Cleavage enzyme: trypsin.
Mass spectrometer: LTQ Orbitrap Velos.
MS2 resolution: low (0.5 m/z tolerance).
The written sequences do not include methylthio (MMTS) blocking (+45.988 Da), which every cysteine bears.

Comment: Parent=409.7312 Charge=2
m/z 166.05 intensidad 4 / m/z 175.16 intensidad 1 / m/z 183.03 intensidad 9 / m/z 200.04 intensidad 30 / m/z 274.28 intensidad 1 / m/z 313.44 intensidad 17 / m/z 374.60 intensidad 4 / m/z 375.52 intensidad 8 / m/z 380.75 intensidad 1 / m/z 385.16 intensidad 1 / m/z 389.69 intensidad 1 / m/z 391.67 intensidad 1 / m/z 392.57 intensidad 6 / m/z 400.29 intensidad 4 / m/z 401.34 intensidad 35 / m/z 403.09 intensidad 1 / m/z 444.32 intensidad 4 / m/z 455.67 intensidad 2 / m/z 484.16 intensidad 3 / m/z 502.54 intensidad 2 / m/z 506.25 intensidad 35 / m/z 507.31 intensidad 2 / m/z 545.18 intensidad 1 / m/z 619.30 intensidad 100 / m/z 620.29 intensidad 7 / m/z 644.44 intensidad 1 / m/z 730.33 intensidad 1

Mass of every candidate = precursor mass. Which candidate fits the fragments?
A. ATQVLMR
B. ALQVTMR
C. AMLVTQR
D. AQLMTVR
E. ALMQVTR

Option D: AQLMTVR.

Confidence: 99%
Peak assignments: 183.03 = b2-NH3+, 200.04 = b2+, 274.28 = y2+, 313.44 = b3+, 374.60 = y6++, 375.52 = y3+, 444.32 = b4+, 506.25 = y4+, 507.31 = y4+ isotope, 619.30 = y5+, 620.29 = y5+ isotope, 644.44 = b6+